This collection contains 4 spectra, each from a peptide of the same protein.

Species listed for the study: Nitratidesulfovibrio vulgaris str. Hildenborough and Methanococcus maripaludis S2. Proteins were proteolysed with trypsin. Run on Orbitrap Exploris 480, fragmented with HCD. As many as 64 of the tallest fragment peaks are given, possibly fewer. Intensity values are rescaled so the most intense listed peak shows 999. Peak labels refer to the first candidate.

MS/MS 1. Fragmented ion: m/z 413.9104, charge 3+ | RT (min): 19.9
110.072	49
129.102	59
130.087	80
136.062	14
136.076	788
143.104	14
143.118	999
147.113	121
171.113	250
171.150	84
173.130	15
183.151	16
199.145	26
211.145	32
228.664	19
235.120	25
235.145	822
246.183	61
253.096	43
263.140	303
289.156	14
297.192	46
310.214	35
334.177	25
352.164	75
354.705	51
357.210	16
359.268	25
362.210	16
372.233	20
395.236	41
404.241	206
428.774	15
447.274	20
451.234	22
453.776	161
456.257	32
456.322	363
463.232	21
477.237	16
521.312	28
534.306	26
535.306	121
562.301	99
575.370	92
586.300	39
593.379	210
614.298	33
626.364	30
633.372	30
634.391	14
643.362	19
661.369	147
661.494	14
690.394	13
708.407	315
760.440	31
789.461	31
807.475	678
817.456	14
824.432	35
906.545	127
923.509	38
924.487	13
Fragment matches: y1 +K 147.113; y2 +V 246.183; y3 +L 359.268; y4 +P 456.322; y4++ 228.664; y5 +H 593.379; y5++ 297.192; y6 +D 708.407; y6++ 354.705; y7 +V 807.475; y7++ 404.241; y8 +V 906.545; y8++ 453.776; y9++ +Y 535.306; y9+++ 357.210; b2 +AV 171.113; b3 +Y 334.177; y1-H2O 129.102; y1-NH3 130.087; y6-H2O 690.394; y7-H2O 789.461; y7-H2O++ 395.236; a2 143.118; internal-VV-CO 171.150; internal-PL-CO 183.151; internal-VV 199.145; internal-PL 211.145; internal-HP 235.120; internal-VY-CO 235.145; internal-DH 253.096; internal-VY 263.140; internal-PLV 310.214; internal-VDH 352.164; internal-VYV 362.210; internal-HPLV 447.274; internal-VVDH 451.234; internal-DHPL 463.232; internal-YVVD 477.237; Imm-H 110.072; Imm-Y 136.076
Putative peptide: AVYVVDHPLVK
Chance of being right: 99%

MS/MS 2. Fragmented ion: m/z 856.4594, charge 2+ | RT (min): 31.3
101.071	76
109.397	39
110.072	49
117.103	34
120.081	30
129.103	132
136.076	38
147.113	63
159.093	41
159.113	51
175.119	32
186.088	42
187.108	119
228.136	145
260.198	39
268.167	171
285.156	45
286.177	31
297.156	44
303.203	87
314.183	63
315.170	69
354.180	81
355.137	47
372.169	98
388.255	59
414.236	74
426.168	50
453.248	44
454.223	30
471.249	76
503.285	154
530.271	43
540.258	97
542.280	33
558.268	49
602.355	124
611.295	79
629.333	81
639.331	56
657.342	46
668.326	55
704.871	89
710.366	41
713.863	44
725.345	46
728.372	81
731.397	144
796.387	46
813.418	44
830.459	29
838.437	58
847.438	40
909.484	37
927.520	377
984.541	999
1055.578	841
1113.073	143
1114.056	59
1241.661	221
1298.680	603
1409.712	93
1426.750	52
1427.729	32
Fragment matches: y1 +K 147.113; y2 +I 260.198; y3 +Q 388.255; y4 +D 503.285; y5 +V 602.355; y6 +E 731.397; y7 +V 830.459; y8 +P 927.520; y9 +G 984.541; y10 +A 1055.578; y11 +W 1241.661; y12 +G 1298.680; y13 +Q 1426.750; b2 +VS 187.108; b3 +V 286.177; b4 +Q 414.236; b6 +GW 657.342; b7 +A 728.372; y1-H2O 129.103; y13-NH3 1409.712; y13-H2O++ 704.871; b3-H2O 268.167; b5-H2O 453.248; b6-H2O 639.331; b7-H2O 710.366; a2 159.113; internal-QG 186.088; internal-VQ 228.136; internal-VQG 285.156; internal-SVQ-H2O 297.156; internal-SVQ 315.170; internal-QGW 372.169; internal-PVEVDQ 668.326; Imm-Q 101.071; Imm-W 159.093
Putative peptide: VSVQGWAGPVEVDQIK
Chance of being right: 99%

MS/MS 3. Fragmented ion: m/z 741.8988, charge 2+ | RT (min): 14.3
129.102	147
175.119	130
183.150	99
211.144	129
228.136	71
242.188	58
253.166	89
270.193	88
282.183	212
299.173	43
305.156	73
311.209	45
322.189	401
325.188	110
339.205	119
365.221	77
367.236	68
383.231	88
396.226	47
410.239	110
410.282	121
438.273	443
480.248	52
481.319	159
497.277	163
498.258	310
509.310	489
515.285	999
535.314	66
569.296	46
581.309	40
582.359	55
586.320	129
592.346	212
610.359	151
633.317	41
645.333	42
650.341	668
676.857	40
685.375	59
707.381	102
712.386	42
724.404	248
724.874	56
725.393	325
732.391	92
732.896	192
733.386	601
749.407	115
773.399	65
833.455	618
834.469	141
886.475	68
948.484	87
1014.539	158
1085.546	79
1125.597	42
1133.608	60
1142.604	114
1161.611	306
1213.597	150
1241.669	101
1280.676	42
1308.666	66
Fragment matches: y1 +R 175.119; y2 +F 322.189; y7 833.455; y8 +D 948.484; y9 +H 1085.546; y10 +Q 1213.597; b2 +LR 270.193; b4 +QH 535.314; b5 +D 650.341; b6 +V 749.407; b10 1161.611; b10++ 581.309; b11 +F 1308.666; b2-NH3 253.166; b5-NH3 633.317; b6-NH3 732.391; b9-H2O 1014.539; a10 1133.608; a11 1280.676; precursor-H2O++ 732.896; precursor-NH3++ 733.386; internal-VPVS 383.231
Putative peptide: LRQHDVPVSEFR
Chance of being right: 99%
Looks chimeric with: LKVQGAIQDQQVR (2+, m/z 741.93): b2 242.188; y5 645.333; y6 773.399; y7 886.475; y10 1142.604; y11 1241.669

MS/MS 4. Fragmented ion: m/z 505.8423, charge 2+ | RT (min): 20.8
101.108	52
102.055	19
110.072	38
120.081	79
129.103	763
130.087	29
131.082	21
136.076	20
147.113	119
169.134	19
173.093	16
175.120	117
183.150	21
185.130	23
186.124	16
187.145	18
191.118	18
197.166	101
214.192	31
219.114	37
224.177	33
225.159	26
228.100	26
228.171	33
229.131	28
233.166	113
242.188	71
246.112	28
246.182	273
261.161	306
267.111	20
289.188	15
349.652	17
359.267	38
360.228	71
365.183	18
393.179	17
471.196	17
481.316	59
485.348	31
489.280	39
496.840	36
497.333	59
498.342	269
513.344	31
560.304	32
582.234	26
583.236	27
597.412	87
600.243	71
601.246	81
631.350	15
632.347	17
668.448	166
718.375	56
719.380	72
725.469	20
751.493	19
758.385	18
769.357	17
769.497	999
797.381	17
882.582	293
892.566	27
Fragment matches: y1 +R 175.120; y4 +PIL 498.342; y5 +V 597.412; y6 +A 668.448; y7 +T 769.497; y8 +I 882.582; b2 +KI 242.188; b5 +TAV 513.344; y4-NH3 481.316; y7-H2O 751.493; b2-H2O 224.177; b2-NH3 225.159; a1 101.108; a2 214.192; a5 485.348; precursor-H2O++ 496.840; precursor-NH3++ 497.333; internal-TA 173.093
Putative peptide: KITAVPILR
Chance of being right: 99%
Looks chimeric with: EHGFEPVSAAEAAAK (3+, m/z 505.25): y1 147.113; b2 267.111; y3 289.188; y4 360.228; y6 560.304; b5 600.243; y8 718.375

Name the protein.
Uracil phosphoribosyltransferase (upp, Q72DA4, Nitratidesulfovibrio vulgaris).

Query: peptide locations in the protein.
AVYVVDHPLVK (2-12), LRQHDVPVSEFR (18-29), VSVQGWAGPVEVDQIK (52-67), KITAVPILR (70-78).

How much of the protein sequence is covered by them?
23% coverage, from 48 of 208 residues.